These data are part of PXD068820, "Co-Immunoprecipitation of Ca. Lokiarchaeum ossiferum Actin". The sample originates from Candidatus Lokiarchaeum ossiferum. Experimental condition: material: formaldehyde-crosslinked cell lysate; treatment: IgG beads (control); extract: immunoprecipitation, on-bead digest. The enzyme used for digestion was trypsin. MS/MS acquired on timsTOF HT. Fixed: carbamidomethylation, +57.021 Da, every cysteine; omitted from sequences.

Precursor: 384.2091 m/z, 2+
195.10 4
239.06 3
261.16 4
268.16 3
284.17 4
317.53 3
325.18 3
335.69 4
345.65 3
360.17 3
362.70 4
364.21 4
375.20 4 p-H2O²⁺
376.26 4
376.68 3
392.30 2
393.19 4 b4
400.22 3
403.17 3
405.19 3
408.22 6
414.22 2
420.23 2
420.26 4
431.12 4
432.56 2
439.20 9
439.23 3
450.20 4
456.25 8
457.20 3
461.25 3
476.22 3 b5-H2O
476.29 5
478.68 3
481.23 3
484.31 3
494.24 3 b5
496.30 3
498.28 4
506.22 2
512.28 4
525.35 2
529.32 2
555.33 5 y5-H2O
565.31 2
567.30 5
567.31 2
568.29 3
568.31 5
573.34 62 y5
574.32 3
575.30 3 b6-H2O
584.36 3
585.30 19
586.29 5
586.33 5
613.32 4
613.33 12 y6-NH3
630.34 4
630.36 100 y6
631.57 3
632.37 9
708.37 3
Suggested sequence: HGPTTVR
ID confidence: 0.99
Mods: none
Formula: C32H54N12O10
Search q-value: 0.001
Measured neutral mass: 766.404 Da